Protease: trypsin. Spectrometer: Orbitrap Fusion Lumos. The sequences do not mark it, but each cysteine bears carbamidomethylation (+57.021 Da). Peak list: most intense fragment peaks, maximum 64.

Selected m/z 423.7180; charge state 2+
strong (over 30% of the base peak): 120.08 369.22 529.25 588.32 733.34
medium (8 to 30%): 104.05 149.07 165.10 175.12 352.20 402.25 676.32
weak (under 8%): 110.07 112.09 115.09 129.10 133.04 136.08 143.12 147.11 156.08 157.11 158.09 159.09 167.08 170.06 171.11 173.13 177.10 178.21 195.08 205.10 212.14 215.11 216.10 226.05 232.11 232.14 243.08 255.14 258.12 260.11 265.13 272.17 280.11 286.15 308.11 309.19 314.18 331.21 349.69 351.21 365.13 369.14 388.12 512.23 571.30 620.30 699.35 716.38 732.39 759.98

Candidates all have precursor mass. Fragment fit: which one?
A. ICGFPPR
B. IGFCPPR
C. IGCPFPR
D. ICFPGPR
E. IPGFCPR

The answer is B, IGFCPPR. b and y ion matches: 4 for A, 8 for B, 5 for C, 3 for D and 3 for E.

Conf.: 0.99
What each peak is: 175.12 = y1; 272.17 = y2; 369.22 = y3; 529.25 = y4; 265.13 = y4^2+; 676.32 = y5; 733.34 = y6; 171.11 = b2; 157.11 = y1-18; 158.09 = y1-17; 255.14 = y2-17; 351.21 = y3-18; 352.20 = y3-17; 512.23 = y4-17; 143.12 = a2; 177.10 = int(GF-28); 205.10 = int(GF); 280.11 = int(FC-28); 308.11 = int(FC); 365.13 = int(GFC); 112.09 = R-17 immonium; 120.08 = F immonium; 133.04 = C(cam) immonium